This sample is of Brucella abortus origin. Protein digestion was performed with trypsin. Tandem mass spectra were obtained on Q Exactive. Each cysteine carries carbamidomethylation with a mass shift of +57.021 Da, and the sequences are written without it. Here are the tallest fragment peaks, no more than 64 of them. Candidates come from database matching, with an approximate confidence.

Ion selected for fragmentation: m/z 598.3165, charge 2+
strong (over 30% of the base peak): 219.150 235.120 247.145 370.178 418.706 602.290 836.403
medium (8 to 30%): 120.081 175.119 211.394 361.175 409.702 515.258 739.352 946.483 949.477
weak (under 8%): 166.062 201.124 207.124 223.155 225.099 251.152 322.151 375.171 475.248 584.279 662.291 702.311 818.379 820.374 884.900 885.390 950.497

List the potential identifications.
FVLPHSPQDR - 99%

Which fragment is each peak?
836.403 is y7; 247.145 is b2; 219.150 is a2; 418.706 is y7²⁺; 602.290 is y5; 235.120 is internal PH; 370.178 is y6²⁺; 515.258 is y4; 739.352 is y6; 120.081 is F immonium; 175.119 is y1; 361.175 is y6-H2O²⁺; 409.702 is y7-H2O²⁺; 225.099 is internal HS; 584.279 is y5-H2O; 662.291 is internal PHSPQD; 322.151 is internal PHS; 475.248 is y8²⁺; 207.124 is internal PH-CO

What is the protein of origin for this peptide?
D-erythritol 1-phosphate dehydrogenase (eryB, Q2YIQ2), residues 90 to 99.

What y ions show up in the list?
y1, y4, y5, y6, y7 and y8.

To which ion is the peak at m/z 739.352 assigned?
m/z 739.352 is labelled y6, which refers to the last 6 residues (HSPQDR), charge 1+.

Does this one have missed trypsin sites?
No site was missed.